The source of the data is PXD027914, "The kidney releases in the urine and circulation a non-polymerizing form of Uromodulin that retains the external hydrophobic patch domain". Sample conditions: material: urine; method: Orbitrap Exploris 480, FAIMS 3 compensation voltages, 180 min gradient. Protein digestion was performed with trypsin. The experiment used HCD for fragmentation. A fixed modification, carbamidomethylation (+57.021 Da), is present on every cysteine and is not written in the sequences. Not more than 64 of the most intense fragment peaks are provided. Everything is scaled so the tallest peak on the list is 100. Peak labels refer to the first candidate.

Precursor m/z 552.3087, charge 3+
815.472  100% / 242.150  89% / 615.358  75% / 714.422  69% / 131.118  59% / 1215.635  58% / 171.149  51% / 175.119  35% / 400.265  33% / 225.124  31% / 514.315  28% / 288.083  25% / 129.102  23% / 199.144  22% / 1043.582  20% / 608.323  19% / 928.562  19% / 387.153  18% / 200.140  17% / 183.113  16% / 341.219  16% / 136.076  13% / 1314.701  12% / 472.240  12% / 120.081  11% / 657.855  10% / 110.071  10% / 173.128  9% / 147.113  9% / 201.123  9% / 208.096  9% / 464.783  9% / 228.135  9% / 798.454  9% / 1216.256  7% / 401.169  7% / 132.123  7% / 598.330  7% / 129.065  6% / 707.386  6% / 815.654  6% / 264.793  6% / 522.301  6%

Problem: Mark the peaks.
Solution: 175.12: y1 | 400.27: y3 | 514.32: y4 | 615.36: y5 | 714.42: y6 | 815.47: y7 | 928.56: y8 | 464.78: y8(2+) | 1043.58: y9 | 522.30: y9(2+) | 1215.64: y11 | 608.32: y11(2+) | 1314.70: y12 | 657.86: y12(2+) | 707.39: y13(2+) | 242.15: b2 | 341.22: b3 | 598.33: y5-17 | 798.45: y7-17 | 225.12: b2-17 | 171.15: internal VV-28 | 173.13: internal TV-28 | 183.11: internal TV-18 | 199.14: internal VV | 200.14: internal QV-28 | 201.12: internal TV | 228.14: internal QV | 288.08: internal GDD | 387.15: internal VGDD | 401.17: internal GDDL

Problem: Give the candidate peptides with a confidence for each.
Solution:
  IQVVGDDLTVTNPKR - confident

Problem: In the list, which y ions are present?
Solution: y1, y3, y4, y5, y6, y7, y8, y9, y11, y12 and y13.

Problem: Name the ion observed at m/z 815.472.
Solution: The m/z 815.472 peak is y7, meaning the last 7 residues (TVTNPKR), charge 1+.

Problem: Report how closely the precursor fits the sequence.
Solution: The theoretical value, m/z 552.3089, yields a relative error of -0.4 ppm.